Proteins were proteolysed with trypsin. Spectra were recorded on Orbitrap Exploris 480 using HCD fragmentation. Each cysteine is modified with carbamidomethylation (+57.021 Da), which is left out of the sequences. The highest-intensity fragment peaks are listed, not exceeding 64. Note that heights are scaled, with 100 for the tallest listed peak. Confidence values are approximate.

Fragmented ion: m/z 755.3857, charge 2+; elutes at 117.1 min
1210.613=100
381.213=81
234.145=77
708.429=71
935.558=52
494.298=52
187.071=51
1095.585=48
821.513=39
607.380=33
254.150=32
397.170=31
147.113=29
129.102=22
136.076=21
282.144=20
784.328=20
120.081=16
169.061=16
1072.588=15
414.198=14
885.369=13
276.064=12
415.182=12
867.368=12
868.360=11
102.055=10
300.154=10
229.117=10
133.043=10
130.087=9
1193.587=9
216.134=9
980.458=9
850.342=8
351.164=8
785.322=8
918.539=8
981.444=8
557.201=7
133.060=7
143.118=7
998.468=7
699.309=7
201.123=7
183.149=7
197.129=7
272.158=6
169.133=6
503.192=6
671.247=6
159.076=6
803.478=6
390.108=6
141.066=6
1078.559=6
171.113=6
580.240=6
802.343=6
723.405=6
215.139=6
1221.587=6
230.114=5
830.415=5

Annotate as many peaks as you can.
147.11 = y1, 234.15 = y2, 381.21 = y3, 494.30 = y4, 607.38 = y5, 708.43 = y6, 821.51 = y7, 935.56 = y8, 1095.59 = y9, 1210.61 = y10, 187.07 = b2, 300.15 = b3, 415.18 = b4, 802.34 = b7, 129.10 = y1-H2O, 130.09 = y1-NH3, 216.13 = y2-H2O, 1078.56 = y9-NH3, 1193.59 = y10-NH3, 169.06 = b2-H2O, 282.14 = b3-H2O, 397.17 = b4-H2O, 557.20 = b5-H2O, 671.25 = b6-H2O, 784.33 = b7-H2O, 885.37 = b8-H2O, 998.47 = b9-H2O, 102.06 = a1, 159.08 = a2, 272.16 = a3, 143.12 = int. GI-CO, 171.11 = int. GI, 197.13 = int. LT-H2O, 201.12 = int. ID-CO, 215.14 = int. LT, 229.12 = int. ID, 276.06 = int. DC, 390.11 = int. DCN, 503.19 = int. IDCN, 120.08 = imm. F, 133.04 = imm. C(cam)

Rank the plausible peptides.
EGIDCNLTLLFSK
Posterior probability: 0.99